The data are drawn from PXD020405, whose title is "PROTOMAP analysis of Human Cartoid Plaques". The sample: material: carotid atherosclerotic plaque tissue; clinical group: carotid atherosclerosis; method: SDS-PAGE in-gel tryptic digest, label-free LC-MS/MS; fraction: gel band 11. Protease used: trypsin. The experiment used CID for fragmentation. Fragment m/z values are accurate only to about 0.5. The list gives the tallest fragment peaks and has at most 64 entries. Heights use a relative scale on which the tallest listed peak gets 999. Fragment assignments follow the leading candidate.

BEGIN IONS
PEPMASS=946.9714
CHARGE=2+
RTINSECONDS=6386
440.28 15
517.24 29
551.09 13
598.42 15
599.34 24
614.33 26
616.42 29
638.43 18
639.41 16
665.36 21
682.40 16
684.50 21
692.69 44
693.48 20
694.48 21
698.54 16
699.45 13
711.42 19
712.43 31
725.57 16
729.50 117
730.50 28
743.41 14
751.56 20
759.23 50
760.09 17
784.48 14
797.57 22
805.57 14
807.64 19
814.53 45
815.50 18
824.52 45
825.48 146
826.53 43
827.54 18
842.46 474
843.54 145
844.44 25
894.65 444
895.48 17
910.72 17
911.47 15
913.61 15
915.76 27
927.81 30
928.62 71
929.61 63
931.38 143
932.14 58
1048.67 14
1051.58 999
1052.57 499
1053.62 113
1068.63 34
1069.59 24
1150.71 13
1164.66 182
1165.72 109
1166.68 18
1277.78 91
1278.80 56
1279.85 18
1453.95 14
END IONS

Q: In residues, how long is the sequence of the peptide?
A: 16 amino acid residues.

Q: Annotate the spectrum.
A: 1051.58 -> y9; 1052.57 -> y9 M+1; 842.46 -> b7; 1164.66 -> y10; 825.48 -> y7 or b7-NH3; 843.54 -> b7 M+1; 729.50 -> b6; 1277.78 -> y11; 1278.80 -> y11 M+1; 814.53 -> a7; 824.52 -> b7-H2O; 1068.63 -> b9; 712.43 -> b6-NH3; 517.24 -> b4; 616.42 -> b5; 730.50 -> b6 M+1; 614.33 -> y5; 599.34 -> b5-NH3; 1069.59 -> b9 M+1; 440.28 -> y4

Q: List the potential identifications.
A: C[Carbamidomethyl]QLDVLLPEPNC[Propionamide]PAPR, very likely